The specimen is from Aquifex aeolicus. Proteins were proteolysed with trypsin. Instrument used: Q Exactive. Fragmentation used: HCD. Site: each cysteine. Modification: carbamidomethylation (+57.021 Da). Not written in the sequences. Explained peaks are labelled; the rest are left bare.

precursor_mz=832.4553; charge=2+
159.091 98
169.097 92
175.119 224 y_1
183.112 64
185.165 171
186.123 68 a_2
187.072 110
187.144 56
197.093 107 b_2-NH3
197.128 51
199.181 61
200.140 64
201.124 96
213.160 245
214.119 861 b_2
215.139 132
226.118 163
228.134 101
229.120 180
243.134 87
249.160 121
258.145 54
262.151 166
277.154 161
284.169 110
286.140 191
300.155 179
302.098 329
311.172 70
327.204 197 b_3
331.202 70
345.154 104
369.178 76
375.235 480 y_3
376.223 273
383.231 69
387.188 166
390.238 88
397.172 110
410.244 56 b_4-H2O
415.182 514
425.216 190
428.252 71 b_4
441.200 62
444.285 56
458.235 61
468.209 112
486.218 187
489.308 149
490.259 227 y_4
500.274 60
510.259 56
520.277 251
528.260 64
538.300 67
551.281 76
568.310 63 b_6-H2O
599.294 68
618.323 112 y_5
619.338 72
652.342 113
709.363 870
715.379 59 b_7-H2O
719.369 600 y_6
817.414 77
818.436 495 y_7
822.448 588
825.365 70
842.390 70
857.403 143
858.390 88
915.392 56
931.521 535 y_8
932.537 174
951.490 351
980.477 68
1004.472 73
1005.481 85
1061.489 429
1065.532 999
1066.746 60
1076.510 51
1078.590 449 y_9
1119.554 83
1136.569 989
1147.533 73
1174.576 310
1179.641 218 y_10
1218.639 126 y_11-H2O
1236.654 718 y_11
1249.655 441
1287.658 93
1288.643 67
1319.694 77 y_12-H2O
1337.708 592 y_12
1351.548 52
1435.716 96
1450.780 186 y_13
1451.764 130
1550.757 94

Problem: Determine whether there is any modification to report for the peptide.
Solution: Yes. Modification entry: deamidation on N12.

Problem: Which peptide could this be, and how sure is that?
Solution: {"VNLTGTFLVTQN[Deamidated]SLR": 0.98}